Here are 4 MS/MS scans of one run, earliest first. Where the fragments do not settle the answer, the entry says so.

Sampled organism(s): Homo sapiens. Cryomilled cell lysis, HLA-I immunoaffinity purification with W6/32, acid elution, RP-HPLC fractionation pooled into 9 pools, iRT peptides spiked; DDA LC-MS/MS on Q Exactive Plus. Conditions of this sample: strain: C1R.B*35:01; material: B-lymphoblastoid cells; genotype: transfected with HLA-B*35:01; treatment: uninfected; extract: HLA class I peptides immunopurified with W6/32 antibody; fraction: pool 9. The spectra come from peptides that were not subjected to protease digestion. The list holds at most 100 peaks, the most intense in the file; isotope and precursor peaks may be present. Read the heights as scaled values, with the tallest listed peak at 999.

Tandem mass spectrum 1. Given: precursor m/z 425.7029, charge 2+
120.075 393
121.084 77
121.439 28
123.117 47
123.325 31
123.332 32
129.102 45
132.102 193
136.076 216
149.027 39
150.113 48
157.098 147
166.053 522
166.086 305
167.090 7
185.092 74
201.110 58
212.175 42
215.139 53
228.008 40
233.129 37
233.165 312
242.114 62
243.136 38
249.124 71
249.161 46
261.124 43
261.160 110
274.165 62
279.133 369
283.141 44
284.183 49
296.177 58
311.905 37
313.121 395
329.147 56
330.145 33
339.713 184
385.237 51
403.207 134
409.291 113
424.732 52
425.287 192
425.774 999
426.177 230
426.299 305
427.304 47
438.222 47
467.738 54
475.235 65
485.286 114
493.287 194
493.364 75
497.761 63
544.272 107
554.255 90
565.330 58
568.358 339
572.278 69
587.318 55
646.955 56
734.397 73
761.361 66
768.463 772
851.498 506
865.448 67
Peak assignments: 136.076 [Y immonium], 157.098 [a2], 185.092 [b2], 242.114 [b3], 261.124 [y2-18], 279.133 [y2], 329.147 [b4], 544.272 [a7], 554.255 [b7-18], 572.278 [b7]
Possible sequences:
1) SPGSSGVPY (tentative, 50%)

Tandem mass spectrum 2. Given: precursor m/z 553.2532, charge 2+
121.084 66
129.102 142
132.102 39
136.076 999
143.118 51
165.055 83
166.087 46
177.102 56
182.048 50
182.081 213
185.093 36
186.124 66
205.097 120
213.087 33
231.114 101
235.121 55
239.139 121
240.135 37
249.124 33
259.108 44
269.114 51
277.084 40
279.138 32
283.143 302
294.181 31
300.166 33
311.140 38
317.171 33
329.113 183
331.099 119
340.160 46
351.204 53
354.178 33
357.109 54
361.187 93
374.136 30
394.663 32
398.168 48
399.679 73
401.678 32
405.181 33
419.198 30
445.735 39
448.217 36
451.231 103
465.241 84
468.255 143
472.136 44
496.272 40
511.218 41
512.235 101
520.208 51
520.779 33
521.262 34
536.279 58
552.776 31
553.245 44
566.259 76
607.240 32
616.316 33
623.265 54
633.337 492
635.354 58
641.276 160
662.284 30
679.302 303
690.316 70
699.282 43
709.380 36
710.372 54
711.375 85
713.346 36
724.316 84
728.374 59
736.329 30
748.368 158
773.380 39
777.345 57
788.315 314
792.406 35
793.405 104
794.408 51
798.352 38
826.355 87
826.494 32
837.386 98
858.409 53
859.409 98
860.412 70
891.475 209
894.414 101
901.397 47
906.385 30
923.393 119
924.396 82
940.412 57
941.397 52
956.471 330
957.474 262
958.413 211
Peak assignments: 136.076 [Y immonium], 177.102 [a2], 182.081 [y1], 205.097 [b2], 269.114 [y2], 300.166 [b3-18], 394.663 [y6^2+], 405.181 [internal M[Oxidation]EK], 419.198 [b7^2+], 512.235 [y4], 520.208 [internal M[Oxidation]EKD], 553.245 [p^2+], 623.265 [y5-18], 641.276 [y5], 724.316 [y6-64], 773.380 [b7-64], 788.315 [y6], 837.386 [b7], 860.412 [b8-64], 901.397 [y7], 940.412 [y8-18], 941.397 [y8-17], 958.413 [y8]
Possible sequences:
1) FGLM[Oxidation]EKDSY (confident, 98%)

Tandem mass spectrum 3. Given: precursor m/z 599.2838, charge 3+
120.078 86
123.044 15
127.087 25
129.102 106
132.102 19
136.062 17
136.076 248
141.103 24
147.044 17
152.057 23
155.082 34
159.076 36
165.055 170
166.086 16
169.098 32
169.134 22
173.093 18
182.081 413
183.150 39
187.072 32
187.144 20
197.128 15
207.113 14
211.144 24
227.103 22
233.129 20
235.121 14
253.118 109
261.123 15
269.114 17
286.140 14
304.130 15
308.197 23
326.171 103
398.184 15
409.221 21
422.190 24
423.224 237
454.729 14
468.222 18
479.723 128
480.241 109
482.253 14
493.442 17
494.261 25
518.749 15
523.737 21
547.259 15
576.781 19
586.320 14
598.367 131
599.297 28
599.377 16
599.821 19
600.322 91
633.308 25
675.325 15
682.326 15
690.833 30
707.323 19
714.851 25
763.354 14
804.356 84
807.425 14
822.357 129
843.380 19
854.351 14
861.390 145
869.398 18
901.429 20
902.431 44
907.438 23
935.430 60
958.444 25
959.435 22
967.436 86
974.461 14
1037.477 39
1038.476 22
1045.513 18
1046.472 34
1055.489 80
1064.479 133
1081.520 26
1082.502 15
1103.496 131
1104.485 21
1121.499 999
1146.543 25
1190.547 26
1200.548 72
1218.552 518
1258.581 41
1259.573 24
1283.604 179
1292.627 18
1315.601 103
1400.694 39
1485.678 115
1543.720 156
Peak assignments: 127.087 [internal GP-28], 136.076 [Y immonium], 155.082 [internal GP], 159.076 [internal EG-28], 173.093 [internal AT], 182.081 [y1], 183.150 [internal PL-28], 187.072 [internal EG], 211.144 [internal PL], 233.129 [a2], 235.121 [internal PH], 253.118 [y2], 261.123 [b2], 308.197 [internal PPL], 326.171 [internal PLD], 398.184 [b3], 423.224 [internal PPLD], 468.222 [b8^2+], 494.261 [internal PPLDA], 523.737 [b9-18^2+], 675.325 [y6], 690.833 [y13-18^2+], 707.323 [b6], 714.851 [b13^2+], 763.354 [b14-18^2+], 804.356 [b7-18], 822.357 [b7], 843.380 [y8-18], 861.390 [y8], 907.438 [a8], 935.430 [b8], 1046.472 [b9-18], 1064.479 [b9], 1103.496 [b10-18], 1121.499 [b10], 1200.548 [b11-18], 1218.552 [b11], 1315.601 [b12], 1543.720 [b14]
Possible sequences:
1) YPHATHDLEGPPLDAY (confident, 99%)

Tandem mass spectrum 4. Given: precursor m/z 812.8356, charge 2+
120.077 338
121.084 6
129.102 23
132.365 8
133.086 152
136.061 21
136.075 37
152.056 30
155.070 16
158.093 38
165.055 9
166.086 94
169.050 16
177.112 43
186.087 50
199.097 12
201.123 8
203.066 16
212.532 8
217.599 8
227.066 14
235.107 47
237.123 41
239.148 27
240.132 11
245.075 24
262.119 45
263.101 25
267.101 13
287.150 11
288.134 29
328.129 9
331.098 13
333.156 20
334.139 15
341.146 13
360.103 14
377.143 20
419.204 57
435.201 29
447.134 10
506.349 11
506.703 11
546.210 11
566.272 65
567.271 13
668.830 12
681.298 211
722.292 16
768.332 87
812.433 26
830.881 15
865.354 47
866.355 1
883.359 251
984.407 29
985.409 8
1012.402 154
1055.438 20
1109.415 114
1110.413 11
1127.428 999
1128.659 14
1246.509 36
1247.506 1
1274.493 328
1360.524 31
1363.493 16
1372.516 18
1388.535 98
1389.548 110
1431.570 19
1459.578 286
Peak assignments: 158.093 [internal NA-28], 166.086 [y1], 186.087 [internal NA], 203.066 [internal DS], 227.066 [internal DE-18], 235.107 [internal FD-28], 237.123 [y2], 245.075 [internal DE], 262.119 [internal FN], 263.101 [internal FD], 287.150 [b2-17], 333.156 [y3-18], 334.139 [y3-17], 360.103 [internal DED], 377.143 [internal DFN], 419.204 [b3], 447.134 [internal DSDE], 506.703 [b8^2+], 566.272 [b4], 567.271 [b4 isotope], 681.298 [b5], 768.332 [b6], 865.354 [b7-18], 866.355 [b7-18 isotope], 883.359 [b7], 984.407 [a8], 985.409 [a8 isotope], 1012.402 [b8], 1109.415 [b9-18], 1110.413 [b9-18 isotope], 1127.428 [b9], 1246.509 [a10], 1247.506 [a10 isotope], 1274.493 [b10], 1388.535 [b11], 1389.548 [b11 isotope], 1459.578 [b12]
Possible sequences:
1) RFDFDSDEDFNAF (confident, 99%)